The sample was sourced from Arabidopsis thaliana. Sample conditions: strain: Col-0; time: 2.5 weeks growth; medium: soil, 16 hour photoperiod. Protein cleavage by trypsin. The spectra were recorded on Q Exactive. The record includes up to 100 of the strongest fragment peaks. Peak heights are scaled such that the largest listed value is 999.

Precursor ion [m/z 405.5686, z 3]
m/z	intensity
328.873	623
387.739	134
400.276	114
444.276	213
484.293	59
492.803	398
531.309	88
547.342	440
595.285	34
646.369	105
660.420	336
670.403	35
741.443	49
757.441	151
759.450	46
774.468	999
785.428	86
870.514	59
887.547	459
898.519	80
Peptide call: ETPLNLFRPK - 99%
PTMs: none
Molecular formula: C56H91N15O15
Calculated mass: 1213.6819 Da
Intensity explained: 87%
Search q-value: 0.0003
Precursor neutral mass: 1213.684 Da
Stretches of unproven order: E1-T2, F7-K10
Marked peaks: 328.873 is y8³⁺, 387.739 is y6²⁺, 444.276 is y7²⁺, 484.293 is y8-NH3²⁺, 492.803 is y8²⁺, 547.342 is y4, 660.420 is y5, 741.443 is internal PLNLFR, 757.441 is y6-NH3, 774.468 is y6, 870.514 is y7-NH3, 887.547 is y7